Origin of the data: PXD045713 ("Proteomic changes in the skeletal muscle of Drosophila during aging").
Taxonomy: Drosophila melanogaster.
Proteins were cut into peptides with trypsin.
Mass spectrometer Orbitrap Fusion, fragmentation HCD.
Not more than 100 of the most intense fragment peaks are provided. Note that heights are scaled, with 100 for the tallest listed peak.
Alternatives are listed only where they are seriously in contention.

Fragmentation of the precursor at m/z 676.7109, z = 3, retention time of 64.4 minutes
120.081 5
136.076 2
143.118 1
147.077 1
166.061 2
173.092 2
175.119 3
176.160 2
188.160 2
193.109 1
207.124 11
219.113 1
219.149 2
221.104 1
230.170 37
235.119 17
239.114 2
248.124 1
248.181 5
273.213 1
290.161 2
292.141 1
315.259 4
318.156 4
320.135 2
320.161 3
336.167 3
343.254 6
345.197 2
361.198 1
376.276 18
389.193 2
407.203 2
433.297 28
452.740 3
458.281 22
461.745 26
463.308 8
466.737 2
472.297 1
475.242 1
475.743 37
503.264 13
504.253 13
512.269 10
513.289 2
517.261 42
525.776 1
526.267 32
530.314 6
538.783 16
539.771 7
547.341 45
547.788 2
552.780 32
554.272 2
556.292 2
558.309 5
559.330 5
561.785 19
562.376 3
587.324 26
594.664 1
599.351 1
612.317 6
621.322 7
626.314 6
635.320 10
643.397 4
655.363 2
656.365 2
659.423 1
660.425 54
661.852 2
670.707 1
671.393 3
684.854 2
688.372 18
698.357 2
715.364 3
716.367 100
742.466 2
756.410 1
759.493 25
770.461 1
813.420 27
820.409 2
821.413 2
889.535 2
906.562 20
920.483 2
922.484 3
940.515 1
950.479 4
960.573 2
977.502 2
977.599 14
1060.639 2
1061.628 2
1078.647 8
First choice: [+229.1629]-IDEEPHTAFVLNGK[+229.1629] [0.99]
Monoisotopic mass: 2027.1093 Da | Error: +0.8 ppm | Intensity explained: 79% | Bonds covered: 13 of 13 | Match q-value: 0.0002 | Precursor neutral mass: 2027.111 Da
Annotated peaks: y(1)+ 376.276, y(2)+ 433.297, y(3)+ 547.341, y(4)+ 660.425, y(5)+ 759.493, y(6)+ 906.562, y(7)+ 977.599, y(8)+ 1078.647, b(1)+ 343.254, b(2)+ 458.281, b(3)+ 587.324, b(4)+ 716.367, b(5)+ 813.420, b(6)+ 950.479, b(6)++ 475.743, b(7)++ 526.267, b(8)++ 561.785, b(9)++ 635.320, b(10)++ 684.854, y(3)-NH3+ 530.314, y(4)-NH3+ 643.397, y(5)-NH3+ 742.466, y(6)-NH3+ 889.535, y(7)-NH3+ 960.573, y(8)-H2O+ 1060.639, y(8)-NH3+ 1061.628, y(9)-H2O++ 599.351, b(4)-H2O+ 698.357, b(6)-H2O++ 466.737, b(7)-H2O++ 517.261, b(8)-H2O++ 552.780, b(9)-H2O++ 626.314, a(1)+ 315.259, a(3)+ 559.330, a(4)+ 688.372, a(6)+ 922.484, parent-H2O+++ 670.707, internal TA 173.092, internal PH-CO 207.124, internal AF 219.113, internal HT-H2O 221.104, internal PH 235.119, internal HT 239.114, internal PHT-H2O 318.156, internal TAF 320.161, internal PHT 336.167, internal PHTA 407.203, internal PHTAF 554.272, Imm-F 120.081, cleaved tag 230.170